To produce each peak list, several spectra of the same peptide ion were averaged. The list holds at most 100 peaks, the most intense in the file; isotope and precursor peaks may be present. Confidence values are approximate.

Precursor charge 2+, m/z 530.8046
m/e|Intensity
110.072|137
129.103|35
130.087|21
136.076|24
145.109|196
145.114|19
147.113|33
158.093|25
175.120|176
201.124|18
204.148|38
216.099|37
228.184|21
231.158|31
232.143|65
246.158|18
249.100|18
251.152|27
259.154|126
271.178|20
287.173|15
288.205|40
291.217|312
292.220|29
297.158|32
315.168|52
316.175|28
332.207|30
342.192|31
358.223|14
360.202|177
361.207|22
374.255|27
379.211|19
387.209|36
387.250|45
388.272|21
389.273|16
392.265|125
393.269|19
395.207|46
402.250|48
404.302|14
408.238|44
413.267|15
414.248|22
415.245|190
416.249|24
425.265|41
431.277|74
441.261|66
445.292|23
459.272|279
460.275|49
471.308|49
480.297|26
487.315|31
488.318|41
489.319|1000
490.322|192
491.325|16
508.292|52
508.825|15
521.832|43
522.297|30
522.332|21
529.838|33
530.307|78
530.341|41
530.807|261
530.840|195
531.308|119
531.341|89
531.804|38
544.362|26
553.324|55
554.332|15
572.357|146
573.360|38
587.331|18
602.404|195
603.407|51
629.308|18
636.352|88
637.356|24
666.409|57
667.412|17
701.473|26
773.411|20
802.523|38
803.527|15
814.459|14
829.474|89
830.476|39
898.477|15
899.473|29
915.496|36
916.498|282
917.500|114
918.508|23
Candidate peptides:
1. [iTRAQ4plex]-SYLQHLR - 99%
Annotated peaks: 175.120: y1, 288.205: y2, 425.265: y3, 553.324: y4, 666.409: y5, 829.474: y6, 415.245: y6^2+, 232.143: b1, 395.207: b2, 508.292: b3, 636.352: b4, 773.411: b5, 387.209: b5^2+, 158.093: y1-17, 271.178: y2-17, 408.238: y3-17, 204.148: a1, 480.297: a3, 522.297: precursor-17^2+, 530.807: precursor^2+, 379.211: int. LQH, 110.072: imm(H), 136.076: imm(Y), 145.109: cleaved tag, 531.308: precursor^2+ iso1, 531.804: precursor^2+ iso2, 554.332: y4 iso1, 637.356: b4 iso1, 667.412: y5 iso1, 830.476: y6 iso1

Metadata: The sample under study is from Plasmodium falciparum. Tandem mass spectra were obtained by HCD.